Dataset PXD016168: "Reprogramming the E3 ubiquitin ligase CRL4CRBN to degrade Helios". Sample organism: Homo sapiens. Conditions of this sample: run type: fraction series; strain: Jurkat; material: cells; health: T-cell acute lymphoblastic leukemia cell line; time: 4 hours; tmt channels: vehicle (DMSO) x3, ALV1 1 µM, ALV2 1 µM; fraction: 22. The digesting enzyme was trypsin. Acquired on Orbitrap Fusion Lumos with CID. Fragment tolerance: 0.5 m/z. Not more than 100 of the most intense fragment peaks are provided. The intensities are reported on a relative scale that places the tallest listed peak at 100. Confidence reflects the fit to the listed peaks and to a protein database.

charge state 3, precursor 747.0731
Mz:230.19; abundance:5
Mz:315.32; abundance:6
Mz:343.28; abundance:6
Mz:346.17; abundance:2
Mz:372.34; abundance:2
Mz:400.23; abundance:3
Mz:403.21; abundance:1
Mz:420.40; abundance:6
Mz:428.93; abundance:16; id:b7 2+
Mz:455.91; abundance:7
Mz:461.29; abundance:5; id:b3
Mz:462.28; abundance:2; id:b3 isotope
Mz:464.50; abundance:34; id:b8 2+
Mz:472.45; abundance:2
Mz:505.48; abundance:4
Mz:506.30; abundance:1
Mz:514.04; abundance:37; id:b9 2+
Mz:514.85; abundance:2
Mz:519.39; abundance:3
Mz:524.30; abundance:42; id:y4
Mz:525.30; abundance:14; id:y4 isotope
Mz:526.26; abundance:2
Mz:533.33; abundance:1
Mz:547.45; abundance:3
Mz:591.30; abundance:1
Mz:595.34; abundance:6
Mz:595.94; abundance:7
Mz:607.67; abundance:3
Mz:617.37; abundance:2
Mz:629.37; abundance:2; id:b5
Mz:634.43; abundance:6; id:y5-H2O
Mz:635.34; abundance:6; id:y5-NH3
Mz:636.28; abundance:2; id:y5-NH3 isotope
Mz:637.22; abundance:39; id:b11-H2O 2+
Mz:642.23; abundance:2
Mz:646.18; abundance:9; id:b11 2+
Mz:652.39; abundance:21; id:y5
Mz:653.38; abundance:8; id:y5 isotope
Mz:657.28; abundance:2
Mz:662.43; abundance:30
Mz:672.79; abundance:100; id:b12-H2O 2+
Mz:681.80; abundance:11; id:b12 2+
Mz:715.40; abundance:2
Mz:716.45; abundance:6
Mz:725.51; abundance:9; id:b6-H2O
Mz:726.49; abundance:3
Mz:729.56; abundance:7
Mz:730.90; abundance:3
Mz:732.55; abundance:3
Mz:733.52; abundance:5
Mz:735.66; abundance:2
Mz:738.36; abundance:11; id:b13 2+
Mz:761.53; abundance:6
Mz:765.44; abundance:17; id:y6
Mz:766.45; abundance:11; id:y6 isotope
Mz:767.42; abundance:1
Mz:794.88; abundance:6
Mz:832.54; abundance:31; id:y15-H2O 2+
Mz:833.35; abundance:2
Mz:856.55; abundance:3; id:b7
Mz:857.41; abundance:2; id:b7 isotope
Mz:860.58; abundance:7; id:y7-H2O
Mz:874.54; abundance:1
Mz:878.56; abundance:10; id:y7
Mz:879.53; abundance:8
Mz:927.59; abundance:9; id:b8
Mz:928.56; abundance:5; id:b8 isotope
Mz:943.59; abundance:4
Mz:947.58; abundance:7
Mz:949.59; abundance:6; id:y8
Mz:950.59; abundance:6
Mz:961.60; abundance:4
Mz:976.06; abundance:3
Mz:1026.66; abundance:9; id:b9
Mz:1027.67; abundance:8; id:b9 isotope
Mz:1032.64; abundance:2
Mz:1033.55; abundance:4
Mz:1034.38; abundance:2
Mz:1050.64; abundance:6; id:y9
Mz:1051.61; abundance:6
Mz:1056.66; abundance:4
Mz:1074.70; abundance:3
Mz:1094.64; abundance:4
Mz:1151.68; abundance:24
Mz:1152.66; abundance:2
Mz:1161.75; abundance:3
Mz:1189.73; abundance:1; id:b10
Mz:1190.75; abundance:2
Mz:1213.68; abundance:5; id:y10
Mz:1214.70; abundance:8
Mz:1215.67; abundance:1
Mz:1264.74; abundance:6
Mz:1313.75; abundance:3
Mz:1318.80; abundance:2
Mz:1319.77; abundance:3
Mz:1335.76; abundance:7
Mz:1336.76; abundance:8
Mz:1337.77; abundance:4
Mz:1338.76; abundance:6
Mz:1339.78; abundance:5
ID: [+229.1629]-SGSPANLAVYTALLQPHDR
Reliability: 0.99
Modifications: a TMT 6/10/11-plex tag on the N-terminus
Elemental formula: C96[13C]4H160N27[15N]O30
Theoretical neutral mass: 2238.1960 Da
Precursor error: +0.7 ppm
Explained intensity: 63%
Bonds covered: 11 of 18
From protein: Serine hydroxymethyltransferase, mitochondrial (SHMT2, P34897)
Cleavage: one end was not made by the enzyme